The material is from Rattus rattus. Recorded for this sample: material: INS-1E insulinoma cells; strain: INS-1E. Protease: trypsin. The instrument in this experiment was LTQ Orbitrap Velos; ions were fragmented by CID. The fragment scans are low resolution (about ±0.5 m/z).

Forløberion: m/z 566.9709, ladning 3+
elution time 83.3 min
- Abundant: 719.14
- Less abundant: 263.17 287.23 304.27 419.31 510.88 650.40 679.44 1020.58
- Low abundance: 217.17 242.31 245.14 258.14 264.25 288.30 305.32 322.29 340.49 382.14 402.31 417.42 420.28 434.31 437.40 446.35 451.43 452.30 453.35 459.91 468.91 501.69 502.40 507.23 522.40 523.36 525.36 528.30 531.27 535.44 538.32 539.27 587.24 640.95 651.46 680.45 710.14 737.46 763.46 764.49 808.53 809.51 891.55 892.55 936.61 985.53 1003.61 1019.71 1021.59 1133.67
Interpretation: (+304.21)-ETDLQELFRPF (0.99)
Formula: C71[13C]7H119N18[15N]O23
Monoisotopic mass: 1697.8931 Da
Measured neutral mass: 1697.891 Da
Peptide ends: one end was not made by the enzyme
Order not shown by the fragments: T2-D3, P10-F11
Identified fragments:
mz,ion
263.17,y2
419.31,y3
679.44,y5
808.53,y6
468.91,y7++
434.31,b1
650.40,b3
763.46,b4
891.55,b5
446.35,b5++
1020.58,b6
510.88,b6++
1133.67,b7
640.95,b8++
719.14,b9++
245.14,y2-H2O
459.91,y7-H2O++
420.28,y3 isotope
651.46,b3 isotope
680.45,y5 isotope
764.49,b4 isotope
809.51,y6 isotope
892.55,b5 isotope
1021.59,b6 isotope